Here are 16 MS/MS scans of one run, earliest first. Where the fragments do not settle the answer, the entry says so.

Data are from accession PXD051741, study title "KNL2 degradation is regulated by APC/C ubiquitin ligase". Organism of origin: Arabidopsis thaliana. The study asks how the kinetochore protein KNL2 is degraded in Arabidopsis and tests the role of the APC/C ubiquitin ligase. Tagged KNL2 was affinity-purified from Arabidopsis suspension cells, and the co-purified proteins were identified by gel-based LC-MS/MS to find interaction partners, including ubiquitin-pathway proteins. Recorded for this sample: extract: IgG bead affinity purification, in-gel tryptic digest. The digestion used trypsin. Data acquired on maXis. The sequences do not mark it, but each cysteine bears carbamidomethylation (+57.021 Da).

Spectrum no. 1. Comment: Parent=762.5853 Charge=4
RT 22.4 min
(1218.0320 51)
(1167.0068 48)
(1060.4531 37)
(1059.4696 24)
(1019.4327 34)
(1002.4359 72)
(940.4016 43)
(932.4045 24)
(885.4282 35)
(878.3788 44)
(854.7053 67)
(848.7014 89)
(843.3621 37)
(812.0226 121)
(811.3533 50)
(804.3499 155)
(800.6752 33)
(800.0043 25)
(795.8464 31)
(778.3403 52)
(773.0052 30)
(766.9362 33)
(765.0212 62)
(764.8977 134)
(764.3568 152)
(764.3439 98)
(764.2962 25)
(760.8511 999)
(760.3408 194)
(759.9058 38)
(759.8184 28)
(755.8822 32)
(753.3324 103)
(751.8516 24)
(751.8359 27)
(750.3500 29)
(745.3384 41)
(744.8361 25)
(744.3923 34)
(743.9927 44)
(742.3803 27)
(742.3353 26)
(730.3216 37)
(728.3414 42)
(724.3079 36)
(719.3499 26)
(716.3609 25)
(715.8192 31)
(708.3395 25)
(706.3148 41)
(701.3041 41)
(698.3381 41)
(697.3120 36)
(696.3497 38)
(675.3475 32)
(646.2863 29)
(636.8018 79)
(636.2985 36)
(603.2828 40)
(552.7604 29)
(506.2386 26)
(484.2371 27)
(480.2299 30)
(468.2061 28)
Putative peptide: EVGEAQTSQNGEINYHETTENHTSESR (very likely)
Labelled peaks: 1060.4531: y9, 795.8464: y13++, 1002.4359: y17++, 1059.4696: y18++ +N, 1167.0068: y20++ +SQ, 778.3403: y20+++, 812.0226: y21+++ +T, 854.7053: y22+++ +Q, 878.3788: y23+++ +A, 940.4016: y25+++ +GE, 730.3216: y26++++ +V, 468.2061: b5-H2O, 697.3120: b7-H2O

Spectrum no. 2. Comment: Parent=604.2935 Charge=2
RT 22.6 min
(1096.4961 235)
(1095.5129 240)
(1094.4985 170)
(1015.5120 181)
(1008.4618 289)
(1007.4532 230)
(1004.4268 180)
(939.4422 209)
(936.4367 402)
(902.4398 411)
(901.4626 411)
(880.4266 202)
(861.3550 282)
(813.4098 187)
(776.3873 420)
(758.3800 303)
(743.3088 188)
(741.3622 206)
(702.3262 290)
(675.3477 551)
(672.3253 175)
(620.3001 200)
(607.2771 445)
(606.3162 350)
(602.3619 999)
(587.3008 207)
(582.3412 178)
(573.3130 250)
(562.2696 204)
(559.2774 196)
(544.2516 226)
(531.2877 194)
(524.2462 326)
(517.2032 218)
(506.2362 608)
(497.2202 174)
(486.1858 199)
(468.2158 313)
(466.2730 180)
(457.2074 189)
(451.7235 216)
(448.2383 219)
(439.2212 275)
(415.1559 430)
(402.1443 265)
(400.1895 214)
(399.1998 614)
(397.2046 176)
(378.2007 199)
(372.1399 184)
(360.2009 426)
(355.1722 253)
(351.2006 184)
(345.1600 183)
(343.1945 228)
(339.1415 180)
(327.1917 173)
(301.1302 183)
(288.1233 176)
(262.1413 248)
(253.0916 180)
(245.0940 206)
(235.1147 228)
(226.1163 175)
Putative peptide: ISACTLYHDK (near certain)
Labelled peaks: 262.1413: y2 +DK, 399.1998: y3 +H, 562.2696: y4 +Y, 675.3477: y5 +L, 776.3873: y6 +T, 936.4367: y7 +C, 1007.4532: y8 +A, 1094.4985: y9 +S, 544.2516: y4-H2O, 758.3800: y6-H2O, 1008.4618: y8 iso1

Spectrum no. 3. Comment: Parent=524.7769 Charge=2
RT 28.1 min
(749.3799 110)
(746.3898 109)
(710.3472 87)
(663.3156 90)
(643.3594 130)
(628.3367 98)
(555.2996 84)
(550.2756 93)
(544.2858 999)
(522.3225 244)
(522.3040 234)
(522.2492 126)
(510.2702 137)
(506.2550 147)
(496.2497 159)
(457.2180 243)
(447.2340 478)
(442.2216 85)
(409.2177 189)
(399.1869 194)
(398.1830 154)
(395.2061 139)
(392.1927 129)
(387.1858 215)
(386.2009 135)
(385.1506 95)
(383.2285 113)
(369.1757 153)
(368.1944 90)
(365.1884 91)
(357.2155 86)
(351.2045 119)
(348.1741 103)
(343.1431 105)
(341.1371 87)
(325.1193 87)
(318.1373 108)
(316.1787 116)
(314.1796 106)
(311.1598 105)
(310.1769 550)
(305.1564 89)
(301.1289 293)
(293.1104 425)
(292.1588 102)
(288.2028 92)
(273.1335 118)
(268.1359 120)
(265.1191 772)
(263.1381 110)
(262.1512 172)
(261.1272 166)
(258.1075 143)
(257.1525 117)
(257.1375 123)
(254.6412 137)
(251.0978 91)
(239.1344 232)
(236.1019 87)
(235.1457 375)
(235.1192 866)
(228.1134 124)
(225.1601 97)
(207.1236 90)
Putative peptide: YELVPHYK (near certain)
Labelled peaks: 310.1769: y2 +YK, 447.2340: y3 +H, 544.2858: y4 +P, 643.3594: y5 +V, 293.1104: b2 +YE, 265.1191: a2, 398.1830: int PHY

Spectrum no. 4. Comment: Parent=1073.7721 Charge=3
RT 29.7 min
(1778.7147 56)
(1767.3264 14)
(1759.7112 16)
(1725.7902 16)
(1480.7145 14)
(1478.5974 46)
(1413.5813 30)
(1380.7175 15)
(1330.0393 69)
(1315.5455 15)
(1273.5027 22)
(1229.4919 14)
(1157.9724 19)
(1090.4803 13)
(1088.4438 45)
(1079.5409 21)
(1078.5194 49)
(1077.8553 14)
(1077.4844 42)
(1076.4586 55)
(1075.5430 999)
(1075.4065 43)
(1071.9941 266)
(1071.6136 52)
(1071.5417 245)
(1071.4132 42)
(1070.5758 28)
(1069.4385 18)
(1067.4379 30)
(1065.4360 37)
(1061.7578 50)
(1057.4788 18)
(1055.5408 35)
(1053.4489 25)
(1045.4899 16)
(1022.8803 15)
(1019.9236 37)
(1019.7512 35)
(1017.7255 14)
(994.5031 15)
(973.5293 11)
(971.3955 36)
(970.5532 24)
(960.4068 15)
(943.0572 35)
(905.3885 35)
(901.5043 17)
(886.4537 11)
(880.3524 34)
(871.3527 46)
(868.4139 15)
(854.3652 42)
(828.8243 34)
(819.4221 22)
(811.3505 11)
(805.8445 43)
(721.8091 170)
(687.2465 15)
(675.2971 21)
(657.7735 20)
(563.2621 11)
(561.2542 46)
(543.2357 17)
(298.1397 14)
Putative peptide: GGEQADEGKSEPEQPASDEPM(+15.99)ETENPAEGST (very likely)
Labelled peaks: 561.2542: y6, 675.2971: y7 +N, 905.3885: y9 +TE, 687.2465: b7, 1088.4438: b11, 657.7735: b13++ +PE, 721.8091: b14++ +Q, 805.8445: b16++ +PA, 971.3955: b19++ +SDE, 1019.9236: b20++ +P, 1157.9724: b22++ +M(+15.99)E, 1330.0393: b25++ +TEN, 1478.5974: b28++ +PAE, 543.2357: y6-H2O, 1759.7112: y17-H2O, 1229.4919: y23-H2O++, 854.3652: b9-H2O, 1071.4132: b11-NH3, 298.1397: int PAE

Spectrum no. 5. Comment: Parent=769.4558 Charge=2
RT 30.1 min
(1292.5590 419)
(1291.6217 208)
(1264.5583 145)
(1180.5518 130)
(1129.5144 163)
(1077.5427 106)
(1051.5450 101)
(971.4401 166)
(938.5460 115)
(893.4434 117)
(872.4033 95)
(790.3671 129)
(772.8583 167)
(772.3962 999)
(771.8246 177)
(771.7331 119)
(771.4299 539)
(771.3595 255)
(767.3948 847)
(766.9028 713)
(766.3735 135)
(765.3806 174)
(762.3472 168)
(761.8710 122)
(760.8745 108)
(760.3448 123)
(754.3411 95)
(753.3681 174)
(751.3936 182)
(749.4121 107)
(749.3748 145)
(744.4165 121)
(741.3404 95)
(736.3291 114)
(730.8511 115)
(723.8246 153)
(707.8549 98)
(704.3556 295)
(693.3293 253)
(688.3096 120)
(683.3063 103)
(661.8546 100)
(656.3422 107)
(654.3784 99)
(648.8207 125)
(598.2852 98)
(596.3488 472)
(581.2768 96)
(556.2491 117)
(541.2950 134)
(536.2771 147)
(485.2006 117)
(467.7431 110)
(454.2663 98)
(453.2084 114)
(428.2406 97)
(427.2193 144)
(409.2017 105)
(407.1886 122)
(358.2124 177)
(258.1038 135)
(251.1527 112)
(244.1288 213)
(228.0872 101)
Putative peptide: IAAGEVIQRPVSAVK (toss-up)
Labelled peaks: 541.2950: b6, 654.3784: b7 +I, 938.5460: b9 +QR

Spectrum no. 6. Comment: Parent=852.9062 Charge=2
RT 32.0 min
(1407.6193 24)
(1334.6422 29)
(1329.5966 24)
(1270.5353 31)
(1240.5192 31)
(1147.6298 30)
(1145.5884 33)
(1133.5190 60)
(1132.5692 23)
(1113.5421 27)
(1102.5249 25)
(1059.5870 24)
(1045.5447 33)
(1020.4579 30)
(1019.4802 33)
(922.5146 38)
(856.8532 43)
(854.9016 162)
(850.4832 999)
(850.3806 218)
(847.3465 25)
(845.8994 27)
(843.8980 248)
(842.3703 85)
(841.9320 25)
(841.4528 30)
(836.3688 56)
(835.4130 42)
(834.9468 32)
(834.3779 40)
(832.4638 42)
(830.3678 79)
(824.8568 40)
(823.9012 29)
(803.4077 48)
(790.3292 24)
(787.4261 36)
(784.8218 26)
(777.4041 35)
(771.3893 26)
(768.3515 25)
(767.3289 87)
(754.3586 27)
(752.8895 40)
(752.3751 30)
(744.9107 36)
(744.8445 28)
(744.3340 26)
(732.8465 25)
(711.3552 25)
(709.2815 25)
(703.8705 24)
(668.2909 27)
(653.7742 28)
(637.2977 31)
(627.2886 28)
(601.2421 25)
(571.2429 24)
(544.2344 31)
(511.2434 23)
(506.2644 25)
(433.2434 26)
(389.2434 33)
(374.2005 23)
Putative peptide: EIESLNSEHNYLEK (very likely)
Labelled peaks: 389.2434: y3 +LEK, 803.4077: y6 +HNY, 1019.4802: y8 +SE, 1133.5190: y9 +N, 843.8980: precursor-H2O++

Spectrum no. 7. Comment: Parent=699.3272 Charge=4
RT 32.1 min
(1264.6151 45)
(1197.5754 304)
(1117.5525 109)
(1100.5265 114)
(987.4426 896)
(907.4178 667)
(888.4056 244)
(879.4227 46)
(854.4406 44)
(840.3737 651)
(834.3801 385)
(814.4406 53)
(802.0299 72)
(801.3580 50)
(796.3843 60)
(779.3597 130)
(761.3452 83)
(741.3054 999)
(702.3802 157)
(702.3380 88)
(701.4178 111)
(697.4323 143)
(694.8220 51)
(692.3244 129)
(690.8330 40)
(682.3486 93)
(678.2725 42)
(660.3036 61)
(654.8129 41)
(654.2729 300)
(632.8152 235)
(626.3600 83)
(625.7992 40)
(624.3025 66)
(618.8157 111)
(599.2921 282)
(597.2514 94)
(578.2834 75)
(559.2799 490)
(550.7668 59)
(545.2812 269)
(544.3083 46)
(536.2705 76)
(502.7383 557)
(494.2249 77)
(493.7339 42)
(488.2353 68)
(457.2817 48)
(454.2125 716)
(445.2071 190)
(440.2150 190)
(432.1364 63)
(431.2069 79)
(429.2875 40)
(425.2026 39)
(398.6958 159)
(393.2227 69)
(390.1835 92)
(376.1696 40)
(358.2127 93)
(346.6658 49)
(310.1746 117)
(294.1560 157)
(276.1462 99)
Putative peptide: GVHPPAGDYCSHADRDHTTLVDAFR (toss-up)
Labelled peaks: 393.2227: y3 +AFR, 802.0299: y21+++, 834.3801: y22+++ +P, 660.3036: y23++++ +H, 294.1560: b3 +GVH, 801.3580: b22+++, 276.1462: b3-H2O, 694.8220: precursor-H2O++++

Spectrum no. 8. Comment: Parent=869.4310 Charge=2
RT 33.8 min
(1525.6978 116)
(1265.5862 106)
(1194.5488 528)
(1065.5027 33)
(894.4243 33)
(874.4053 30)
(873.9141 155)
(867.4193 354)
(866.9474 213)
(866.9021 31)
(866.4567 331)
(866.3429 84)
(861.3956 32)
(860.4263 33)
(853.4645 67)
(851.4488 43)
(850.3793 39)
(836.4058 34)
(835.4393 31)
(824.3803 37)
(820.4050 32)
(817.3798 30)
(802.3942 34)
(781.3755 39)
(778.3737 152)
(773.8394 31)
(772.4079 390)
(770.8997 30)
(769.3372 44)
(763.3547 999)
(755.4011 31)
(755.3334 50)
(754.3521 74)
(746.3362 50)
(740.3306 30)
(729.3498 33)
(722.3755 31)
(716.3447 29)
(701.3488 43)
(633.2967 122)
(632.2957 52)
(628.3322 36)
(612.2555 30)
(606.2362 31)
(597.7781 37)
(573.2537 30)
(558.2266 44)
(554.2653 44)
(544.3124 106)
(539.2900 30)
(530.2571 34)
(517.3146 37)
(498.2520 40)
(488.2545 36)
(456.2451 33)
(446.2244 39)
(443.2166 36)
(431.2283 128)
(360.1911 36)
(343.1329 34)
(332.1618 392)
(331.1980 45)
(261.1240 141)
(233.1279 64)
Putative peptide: VIPYAPTTDTASGTESK (toss-up)
Labelled peaks: 1194.5488: y12, 597.7781: y12++, 1265.5862: y13 +A, 633.2967: y13++, 1525.6978: y15 +PY, 763.3547: y15++, 544.3124: b5, 446.2244: y4-H2O, 754.3521: y15-H2O++, 860.4263: precursor-H2O++, 332.1618: int PYA, 530.2571: int PYAPT

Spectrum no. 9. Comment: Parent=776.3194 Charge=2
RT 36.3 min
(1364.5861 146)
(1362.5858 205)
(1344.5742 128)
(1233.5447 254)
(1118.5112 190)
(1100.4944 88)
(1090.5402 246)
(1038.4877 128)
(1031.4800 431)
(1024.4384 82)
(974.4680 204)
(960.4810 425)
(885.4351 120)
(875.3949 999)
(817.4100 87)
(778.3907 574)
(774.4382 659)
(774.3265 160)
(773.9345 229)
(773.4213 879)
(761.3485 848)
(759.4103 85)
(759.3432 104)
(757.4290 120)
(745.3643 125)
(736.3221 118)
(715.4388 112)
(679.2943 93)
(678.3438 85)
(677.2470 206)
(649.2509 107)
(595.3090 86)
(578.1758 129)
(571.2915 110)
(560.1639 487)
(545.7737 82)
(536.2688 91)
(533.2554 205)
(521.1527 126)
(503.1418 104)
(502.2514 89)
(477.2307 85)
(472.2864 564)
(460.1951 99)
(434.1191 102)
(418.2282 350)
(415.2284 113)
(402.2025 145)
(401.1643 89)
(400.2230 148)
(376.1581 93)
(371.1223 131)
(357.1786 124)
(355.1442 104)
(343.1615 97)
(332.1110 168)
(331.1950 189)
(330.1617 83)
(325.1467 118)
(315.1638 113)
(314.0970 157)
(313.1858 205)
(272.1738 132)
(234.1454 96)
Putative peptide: (+42.01)-M(+15.99)EDSGVNPMDSPSK (near certain)
Labelled peaks: 234.1454: y2 +SK, 331.1950: y3 +P, 418.2282: y4 +S, 533.2554: y5 +D, 761.3485: y7 +PM, 875.3949: y8 +N, 974.4680: y9 +V, 1031.4800: y10 +G, 1118.5112: y11 +S, 1233.5447: y12 +D, 1362.5858: y13 +E, 434.1191: b3 +(+42.01)-M(+15.99)ED, 521.1527: b4 +S, 578.1758: b5 +G, 677.2470: b6 +V, 313.1858: y3-H2O, 400.2230: y4-H2O, 1100.4944: y11-H2O, 1344.5742: y13-H2O, 503.1418: b4-H2O, 560.1639: b5-H2O, 649.2509: a6, 314.0970: int EDS-H2O, 332.1110: int EDS

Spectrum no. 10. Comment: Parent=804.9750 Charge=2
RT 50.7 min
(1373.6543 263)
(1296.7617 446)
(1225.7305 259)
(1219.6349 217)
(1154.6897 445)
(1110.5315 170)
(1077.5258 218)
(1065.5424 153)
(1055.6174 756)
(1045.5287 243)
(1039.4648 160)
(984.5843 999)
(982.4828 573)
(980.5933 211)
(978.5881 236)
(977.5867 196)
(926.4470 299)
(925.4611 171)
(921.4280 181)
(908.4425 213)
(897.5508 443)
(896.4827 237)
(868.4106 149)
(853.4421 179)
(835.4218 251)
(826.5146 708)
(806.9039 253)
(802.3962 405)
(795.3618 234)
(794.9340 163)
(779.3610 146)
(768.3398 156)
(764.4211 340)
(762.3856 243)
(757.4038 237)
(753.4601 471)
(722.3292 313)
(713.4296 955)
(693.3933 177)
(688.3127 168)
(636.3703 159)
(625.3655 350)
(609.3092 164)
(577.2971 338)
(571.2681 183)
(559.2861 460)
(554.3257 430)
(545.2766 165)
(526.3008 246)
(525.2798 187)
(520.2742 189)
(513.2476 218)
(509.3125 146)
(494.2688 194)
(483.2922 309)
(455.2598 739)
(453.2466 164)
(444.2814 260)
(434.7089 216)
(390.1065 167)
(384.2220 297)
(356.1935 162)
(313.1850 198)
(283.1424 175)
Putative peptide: AAAVAAVASAIPTVAAVR (very likely)
Labelled peaks: 713.4296: y7, 826.5146: y8 +I, 897.5508: y9 +A, 984.5843: y10 +S, 1055.6174: y11 +A, 1154.6897: y12 +V, 1225.7305: y13 +A, 1296.7617: y14 +A, 313.1850: b4, 384.2220: b5 +A, 455.2598: b6 +A, 554.3257: b7 +V, 625.3655: b8 +A

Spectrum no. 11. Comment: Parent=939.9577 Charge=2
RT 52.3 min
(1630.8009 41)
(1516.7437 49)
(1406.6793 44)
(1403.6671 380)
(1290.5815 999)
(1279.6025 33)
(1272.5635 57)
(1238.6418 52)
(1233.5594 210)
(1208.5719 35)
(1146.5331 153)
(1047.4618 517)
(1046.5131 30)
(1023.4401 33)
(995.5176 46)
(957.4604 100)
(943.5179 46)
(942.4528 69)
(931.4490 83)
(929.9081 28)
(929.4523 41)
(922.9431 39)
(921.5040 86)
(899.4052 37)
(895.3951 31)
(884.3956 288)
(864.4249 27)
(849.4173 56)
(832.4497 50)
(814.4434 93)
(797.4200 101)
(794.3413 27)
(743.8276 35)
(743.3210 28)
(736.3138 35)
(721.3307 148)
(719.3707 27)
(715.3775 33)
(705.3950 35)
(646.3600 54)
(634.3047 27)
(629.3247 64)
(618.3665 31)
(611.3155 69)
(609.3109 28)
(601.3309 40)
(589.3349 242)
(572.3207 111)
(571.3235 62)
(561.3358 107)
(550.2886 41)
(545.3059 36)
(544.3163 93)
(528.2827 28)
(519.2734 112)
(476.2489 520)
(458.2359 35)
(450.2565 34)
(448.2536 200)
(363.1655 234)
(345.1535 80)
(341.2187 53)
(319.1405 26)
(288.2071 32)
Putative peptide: FTNLIGSVYYSDGDTVK (near certain)
Labelled peaks: 519.2734: y5, 634.3047: y6 +D, 721.3307: y7 +S, 884.3956: y8 +Y, 1047.4618: y9 +Y, 1146.5331: y10 +V, 1233.5594: y11 +S, 1290.5815: y12 +G, 1403.6671: y13 +I, 1516.7437: y14 +L, 1630.8009: y15 +N, 363.1655: b3 +FTN, 476.2489: b4 +L, 589.3349: b5 +I, 646.3600: b6 +G, 832.4497: b8 +SV, 995.5176: b9 +Y, 1272.5635: y12-H2O, 345.1535: b3-H2O, 458.2359: b4-H2O, 571.3235: b5-H2O, 629.3247: b6-NH3, 715.3775: b7-H2O, 814.4434: b8-H2O, 448.2536: a4, 561.3358: a5, 931.4490: precursor-NH3++, 341.2187: int NLI

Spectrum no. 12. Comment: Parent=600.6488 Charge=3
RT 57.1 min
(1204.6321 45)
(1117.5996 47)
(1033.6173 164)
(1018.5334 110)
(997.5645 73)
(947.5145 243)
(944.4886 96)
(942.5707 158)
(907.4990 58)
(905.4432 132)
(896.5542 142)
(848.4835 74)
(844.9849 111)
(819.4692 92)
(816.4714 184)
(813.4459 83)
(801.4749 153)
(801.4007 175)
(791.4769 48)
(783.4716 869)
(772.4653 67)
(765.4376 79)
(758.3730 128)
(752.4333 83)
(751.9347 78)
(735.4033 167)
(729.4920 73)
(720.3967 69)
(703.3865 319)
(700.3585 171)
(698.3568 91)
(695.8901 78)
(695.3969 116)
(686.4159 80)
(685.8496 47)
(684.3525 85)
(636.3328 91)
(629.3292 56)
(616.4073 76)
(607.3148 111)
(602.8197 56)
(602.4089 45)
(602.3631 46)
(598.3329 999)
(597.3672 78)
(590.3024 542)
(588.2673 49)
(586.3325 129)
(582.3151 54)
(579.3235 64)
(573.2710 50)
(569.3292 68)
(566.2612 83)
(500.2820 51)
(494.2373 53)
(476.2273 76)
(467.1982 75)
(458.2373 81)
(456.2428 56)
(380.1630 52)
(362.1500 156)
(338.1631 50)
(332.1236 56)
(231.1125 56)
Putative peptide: VVSFYSVLFGDKPEGR (very likely)
Labelled peaks: 458.2373: y4, 586.3325: y5 +K, 758.3730: y7 +GD, 905.4432: y8 +F, 1018.5334: y9 +L, 1117.5996: y10 +V, 1204.6321: y11 +S, 602.8197: y11++, 684.3525: y12++ +Y, 801.4007: y14++ +SF
Probably co-isolated: LSVIENIHLPPTLLSR/3 at m/z 601.36, with 686.4159: y6, 783.4716: y7, 896.5542: y8, 1033.6173: y9

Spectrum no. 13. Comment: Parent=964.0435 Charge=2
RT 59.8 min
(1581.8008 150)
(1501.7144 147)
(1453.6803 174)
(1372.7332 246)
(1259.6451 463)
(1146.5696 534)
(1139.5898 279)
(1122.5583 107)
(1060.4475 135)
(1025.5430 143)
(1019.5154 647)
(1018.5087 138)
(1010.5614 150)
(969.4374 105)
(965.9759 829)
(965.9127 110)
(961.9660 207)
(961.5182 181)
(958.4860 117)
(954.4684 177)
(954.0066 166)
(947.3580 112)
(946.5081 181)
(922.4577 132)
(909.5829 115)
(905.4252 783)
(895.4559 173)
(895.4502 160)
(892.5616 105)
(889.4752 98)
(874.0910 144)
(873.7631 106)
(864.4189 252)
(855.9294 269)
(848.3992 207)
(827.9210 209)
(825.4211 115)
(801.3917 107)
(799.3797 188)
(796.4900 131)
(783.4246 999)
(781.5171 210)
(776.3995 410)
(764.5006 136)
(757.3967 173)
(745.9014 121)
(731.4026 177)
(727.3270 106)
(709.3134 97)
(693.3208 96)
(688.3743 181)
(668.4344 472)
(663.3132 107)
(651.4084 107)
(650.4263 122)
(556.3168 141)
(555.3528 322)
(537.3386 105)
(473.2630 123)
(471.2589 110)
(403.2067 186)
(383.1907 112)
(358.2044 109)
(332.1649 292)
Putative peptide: LLNTLLLQLGCNQATVR (very likely)
Labelled peaks: 688.3743: y6, 848.3992: y7 +C, 905.4252: y8 +G, 1018.5087: y9 +L, 1146.5696: y10 +Q, 1259.6451: y11 +L, 1372.7332: y12 +L, 555.3528: b5, 668.4344: b6 +L, 781.5171: b7 +L, 909.5829: b8 +Q, 358.2044: y3-NH3, 556.3168: y5-H2O, 537.3386: b5-H2O, 650.4263: b6-H2O, 651.4084: b6-NH3

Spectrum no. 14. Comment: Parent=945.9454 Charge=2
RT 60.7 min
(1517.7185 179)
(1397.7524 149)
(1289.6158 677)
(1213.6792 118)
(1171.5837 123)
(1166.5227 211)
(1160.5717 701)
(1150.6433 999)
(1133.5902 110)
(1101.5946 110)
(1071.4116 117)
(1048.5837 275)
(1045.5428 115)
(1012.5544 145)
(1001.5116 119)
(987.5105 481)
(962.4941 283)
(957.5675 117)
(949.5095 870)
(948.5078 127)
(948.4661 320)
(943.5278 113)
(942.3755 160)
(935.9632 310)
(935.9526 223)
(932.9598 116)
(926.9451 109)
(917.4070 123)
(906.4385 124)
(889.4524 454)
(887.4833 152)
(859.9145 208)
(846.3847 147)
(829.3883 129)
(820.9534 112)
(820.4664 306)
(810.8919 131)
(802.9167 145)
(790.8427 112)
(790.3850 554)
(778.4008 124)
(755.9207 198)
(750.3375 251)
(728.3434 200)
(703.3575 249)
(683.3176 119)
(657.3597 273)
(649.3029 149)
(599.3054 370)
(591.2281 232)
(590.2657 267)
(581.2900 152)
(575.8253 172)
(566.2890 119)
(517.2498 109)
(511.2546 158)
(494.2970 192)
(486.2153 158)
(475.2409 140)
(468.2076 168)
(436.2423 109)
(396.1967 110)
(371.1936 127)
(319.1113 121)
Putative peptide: GNM(+15.99)YDM(+15.99)VVEGFQLLSR (very likely)
Labelled peaks: 820.4664: y7, 949.5095: y8 +E, 1048.5837: y9 +V, 319.1113: b3 +GNM(+15.99), 942.3755: b8, 1071.4116: b9 +E

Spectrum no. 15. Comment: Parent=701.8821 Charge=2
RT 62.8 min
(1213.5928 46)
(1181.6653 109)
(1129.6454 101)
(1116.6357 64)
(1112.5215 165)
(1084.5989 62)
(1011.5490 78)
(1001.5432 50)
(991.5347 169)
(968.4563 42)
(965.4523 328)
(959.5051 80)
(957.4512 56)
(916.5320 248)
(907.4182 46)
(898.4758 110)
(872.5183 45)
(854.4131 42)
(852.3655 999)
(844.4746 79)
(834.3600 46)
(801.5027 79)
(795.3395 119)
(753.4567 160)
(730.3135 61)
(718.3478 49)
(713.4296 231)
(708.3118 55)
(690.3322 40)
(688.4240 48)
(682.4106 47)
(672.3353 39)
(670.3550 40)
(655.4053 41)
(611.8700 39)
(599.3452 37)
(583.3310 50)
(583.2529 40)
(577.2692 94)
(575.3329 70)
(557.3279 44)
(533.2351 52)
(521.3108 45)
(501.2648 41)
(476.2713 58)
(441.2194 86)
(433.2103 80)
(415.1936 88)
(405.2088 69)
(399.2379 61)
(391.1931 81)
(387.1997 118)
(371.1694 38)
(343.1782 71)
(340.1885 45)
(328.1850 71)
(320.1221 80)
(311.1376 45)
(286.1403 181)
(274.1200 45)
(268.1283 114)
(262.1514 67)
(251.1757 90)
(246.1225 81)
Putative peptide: SWNVDILVDTIK (very likely)
Labelled peaks: 476.2713: y4, 575.3329: y5 +V, 688.4240: y6 +L, 801.5027: y7 +I, 916.5320: y8 +D, 1129.6454: y10 +NV, 274.1200: b2 +SW, 557.3279: y5-H2O, 246.1225: a2

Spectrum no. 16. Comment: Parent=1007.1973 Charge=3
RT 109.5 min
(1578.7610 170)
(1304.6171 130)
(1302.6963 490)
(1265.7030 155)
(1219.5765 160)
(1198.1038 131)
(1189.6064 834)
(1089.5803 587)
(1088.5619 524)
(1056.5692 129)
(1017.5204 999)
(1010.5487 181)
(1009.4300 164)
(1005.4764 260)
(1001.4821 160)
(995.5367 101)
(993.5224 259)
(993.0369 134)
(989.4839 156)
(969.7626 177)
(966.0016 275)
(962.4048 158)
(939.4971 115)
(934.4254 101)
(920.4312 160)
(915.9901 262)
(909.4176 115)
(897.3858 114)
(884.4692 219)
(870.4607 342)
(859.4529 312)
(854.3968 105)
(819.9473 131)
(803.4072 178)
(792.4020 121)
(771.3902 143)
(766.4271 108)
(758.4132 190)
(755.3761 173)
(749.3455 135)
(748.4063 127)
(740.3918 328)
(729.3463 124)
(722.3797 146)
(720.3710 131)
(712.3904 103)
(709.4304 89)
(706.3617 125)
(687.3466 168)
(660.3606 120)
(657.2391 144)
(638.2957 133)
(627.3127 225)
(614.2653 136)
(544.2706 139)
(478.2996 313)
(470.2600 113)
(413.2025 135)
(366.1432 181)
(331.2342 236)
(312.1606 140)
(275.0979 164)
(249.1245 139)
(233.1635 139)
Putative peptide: EFPGITITSVESTIELLTAFNMFFIAK (very likely)
Labelled peaks: 331.2342: y3 +IAK, 478.2996: y4 +F, 870.4607: y7 +NMF, 1017.5204: y8 +F, 1088.5619: y9 +A, 1189.6064: y10 +T, 1302.6963: y11 +L, 544.2706: b5, 758.4132: b7 +TI, 859.4529: b8 +T, 627.3127: b6-H2O, 740.3918: b7-H2O, 249.1245: a2